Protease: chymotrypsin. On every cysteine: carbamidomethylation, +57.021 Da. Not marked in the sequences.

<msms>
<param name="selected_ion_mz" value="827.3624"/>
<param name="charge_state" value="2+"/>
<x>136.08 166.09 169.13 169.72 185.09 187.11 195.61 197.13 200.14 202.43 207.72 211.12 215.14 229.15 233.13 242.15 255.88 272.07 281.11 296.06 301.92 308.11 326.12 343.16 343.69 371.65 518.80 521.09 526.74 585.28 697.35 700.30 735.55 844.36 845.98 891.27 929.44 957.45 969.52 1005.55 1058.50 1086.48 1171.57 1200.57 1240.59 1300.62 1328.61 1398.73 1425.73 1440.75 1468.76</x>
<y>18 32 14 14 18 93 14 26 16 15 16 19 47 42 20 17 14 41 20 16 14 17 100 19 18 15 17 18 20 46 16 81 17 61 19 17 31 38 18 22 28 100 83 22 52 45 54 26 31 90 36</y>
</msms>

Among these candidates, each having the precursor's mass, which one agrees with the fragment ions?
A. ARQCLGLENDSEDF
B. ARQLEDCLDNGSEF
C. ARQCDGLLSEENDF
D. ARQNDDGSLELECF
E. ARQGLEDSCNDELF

Result: D, ARQNDDGSLELECF. How many b and y ions does each candidate match? 2 for A, 1 for B, 2 for C, 8 for D and 1 for E.

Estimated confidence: secure
Peaks accounted for: 166.09: y1; 211.12: b2-NH3; 308.11: y2-H2O; 326.12: y2; 585.28: b5; 700.30: b6; 844.36: b8; 929.44: a9; 957.45: b9; 1058.50: a10; 1086.48: b10; 1300.62: a12; 1328.61: b12